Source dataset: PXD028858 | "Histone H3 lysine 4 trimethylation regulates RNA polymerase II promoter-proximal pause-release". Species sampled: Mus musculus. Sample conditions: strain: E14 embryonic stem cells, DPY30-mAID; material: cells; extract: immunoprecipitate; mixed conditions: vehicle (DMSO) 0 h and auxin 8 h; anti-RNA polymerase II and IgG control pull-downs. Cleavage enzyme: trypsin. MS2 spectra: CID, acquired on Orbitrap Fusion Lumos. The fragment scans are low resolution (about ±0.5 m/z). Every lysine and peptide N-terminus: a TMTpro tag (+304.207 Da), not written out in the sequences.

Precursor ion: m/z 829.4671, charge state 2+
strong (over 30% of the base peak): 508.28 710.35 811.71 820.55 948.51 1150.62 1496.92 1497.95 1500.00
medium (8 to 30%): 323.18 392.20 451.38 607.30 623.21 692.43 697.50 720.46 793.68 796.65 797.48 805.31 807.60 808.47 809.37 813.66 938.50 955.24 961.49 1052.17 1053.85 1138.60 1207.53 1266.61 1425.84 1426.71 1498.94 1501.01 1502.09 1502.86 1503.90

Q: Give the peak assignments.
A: 451.38 = y1; 508.28 = y2; 623.21 = y3; 710.35 = y4; 938.50 = y6; 1138.60 = y8; 1266.61 = y9; 392.20 = b1; 607.30 = b3; 720.46 = b4; 948.51 = b6; 1150.62 = b8; 1207.53 = b9; 808.47 = y5-NH3; 692.43 = a4 or y4-H2O; 820.55 = prec-H2O++; 809.37 = y5-NH3 iso1

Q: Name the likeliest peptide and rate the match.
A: SQSLLDSDGK
Confidence: 99%
Alternative assignments: nothing close

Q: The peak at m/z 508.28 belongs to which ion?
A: The peak at m/z 508.28 is assigned to y2, which represents the last 2 residues (GK), charge 1+.

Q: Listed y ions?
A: y1, y2, y3, y4, y6, y8 and y9.